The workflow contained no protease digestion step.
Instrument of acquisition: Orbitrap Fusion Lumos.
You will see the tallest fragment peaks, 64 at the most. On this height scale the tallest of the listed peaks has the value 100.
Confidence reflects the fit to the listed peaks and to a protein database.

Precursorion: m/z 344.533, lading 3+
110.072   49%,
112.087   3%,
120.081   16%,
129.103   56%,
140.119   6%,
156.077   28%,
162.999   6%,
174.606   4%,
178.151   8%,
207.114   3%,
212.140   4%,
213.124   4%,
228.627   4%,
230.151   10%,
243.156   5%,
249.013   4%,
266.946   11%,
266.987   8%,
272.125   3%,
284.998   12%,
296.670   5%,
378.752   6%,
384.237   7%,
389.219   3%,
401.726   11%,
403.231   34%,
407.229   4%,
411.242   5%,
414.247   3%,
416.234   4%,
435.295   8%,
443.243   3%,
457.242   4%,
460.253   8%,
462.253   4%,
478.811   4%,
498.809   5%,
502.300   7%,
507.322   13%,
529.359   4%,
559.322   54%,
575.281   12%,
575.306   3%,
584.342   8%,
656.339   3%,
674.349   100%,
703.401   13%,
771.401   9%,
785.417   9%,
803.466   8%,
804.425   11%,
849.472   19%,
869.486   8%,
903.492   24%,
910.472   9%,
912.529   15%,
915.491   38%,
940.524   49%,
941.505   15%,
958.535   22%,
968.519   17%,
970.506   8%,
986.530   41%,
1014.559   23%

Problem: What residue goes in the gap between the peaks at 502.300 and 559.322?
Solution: With a residue mass of 57.021, glycine (G) matches the gap of 57.022.

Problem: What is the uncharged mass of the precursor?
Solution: 1030.577 Da, which is the difference m/z − 1.00728 multiplied by 3.

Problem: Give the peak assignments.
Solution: 403.23: y3 | 502.30: y4 | 559.32: y5 | 674.35: y6 | 401.73: y7²⁺ | 903.49: y8 | 230.15: b2 | 656.34: y6-H2O | 785.42: y7-NH3 | 443.24: y8-H2O²⁺ | 212.14: b2-H2O | 213.12: b2-NH3 | 228.63: b4-NH3²⁺ | 272.13: int(DGV) | 112.09: imm. R-NH3

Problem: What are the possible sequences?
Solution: KTKDGVREV [99%]

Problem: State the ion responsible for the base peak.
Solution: Identity of m/z 674.349: y6 - the last 6 residues (DGVREV), charge 1+.

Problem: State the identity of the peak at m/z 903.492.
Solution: That peak, m/z 903.492, is y8: the last 8 residues (TKDGVREV), charge 1+.

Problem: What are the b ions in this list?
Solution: b2.

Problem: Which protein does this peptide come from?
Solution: Transforming protein RhoA (RHOA, P61586), residues 162 to 170.